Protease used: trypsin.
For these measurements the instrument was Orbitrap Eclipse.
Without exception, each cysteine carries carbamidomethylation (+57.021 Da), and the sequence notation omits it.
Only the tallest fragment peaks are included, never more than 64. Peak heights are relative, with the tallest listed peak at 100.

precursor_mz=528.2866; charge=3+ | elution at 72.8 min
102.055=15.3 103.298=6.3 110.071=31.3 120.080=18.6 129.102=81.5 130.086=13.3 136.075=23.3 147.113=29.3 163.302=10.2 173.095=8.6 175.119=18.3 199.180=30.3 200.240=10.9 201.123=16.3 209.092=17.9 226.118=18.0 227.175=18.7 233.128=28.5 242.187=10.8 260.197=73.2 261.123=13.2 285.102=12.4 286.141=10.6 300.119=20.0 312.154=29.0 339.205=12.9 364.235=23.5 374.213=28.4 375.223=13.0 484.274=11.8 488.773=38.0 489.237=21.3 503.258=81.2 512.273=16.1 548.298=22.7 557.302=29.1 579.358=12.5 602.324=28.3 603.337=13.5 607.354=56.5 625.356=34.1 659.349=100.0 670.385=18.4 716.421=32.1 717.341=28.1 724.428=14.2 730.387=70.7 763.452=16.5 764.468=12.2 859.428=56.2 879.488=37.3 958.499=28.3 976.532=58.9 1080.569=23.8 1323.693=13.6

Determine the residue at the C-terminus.
R, arginine.

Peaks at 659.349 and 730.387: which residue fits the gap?
Gap 71.038: alanine (A), residue mass 71.037.

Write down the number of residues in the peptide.
Peptide length = 15 residues.

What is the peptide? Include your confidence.
LLSPDVVEAGVEQAR
Confidence: secure, 99%
Next best: none close

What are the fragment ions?
102.055 [imm E] | 175.119 [y1] | 199.180 [a2] | 227.175 [b2] | 286.141 [internal GVE] | 300.119 [internal SPD] | 312.154 [internal PDV] | 374.213 [y3] | 503.258 [y4] | 602.324 [y5] | 625.356 [b6] | 659.349 [y6] | 724.428 [b7] | 730.387 [y7] | 859.428 [y8] | 958.499 [y9]

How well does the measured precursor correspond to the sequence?
The expected m/z is 528.2860, making the error +1.1 ppm.

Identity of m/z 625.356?
Ion: b6. m/z: 625.356. Corresponds to the first 6 residues (LLSPDV), charge 1+.